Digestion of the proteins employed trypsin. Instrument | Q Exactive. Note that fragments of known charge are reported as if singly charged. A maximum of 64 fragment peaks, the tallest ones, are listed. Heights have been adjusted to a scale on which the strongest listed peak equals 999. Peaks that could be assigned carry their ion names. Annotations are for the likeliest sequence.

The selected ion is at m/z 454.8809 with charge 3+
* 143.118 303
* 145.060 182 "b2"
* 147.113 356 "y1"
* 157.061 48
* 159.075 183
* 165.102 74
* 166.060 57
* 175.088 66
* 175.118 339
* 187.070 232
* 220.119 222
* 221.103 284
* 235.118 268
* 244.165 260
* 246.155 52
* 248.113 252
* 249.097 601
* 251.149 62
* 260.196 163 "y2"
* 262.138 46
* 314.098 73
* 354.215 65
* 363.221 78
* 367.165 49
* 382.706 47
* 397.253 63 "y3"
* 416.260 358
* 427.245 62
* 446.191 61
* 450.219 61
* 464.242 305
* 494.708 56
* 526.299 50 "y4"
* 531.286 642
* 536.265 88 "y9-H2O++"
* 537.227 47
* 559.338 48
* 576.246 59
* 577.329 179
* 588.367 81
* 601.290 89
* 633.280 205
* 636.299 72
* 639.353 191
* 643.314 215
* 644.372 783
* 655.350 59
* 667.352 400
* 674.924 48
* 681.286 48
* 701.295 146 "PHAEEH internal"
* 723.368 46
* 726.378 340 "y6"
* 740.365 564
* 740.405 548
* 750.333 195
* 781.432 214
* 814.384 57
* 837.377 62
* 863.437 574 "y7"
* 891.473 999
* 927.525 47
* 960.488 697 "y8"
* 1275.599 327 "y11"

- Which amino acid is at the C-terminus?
  K, lysine.

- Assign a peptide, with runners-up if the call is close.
  SGEEPHAEEHLK
Estimated confidence: firm

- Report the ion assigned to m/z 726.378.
  m/z: 726.378 | Ion: y6 | Description: the last 6 residues (AEEHLK), charge 1+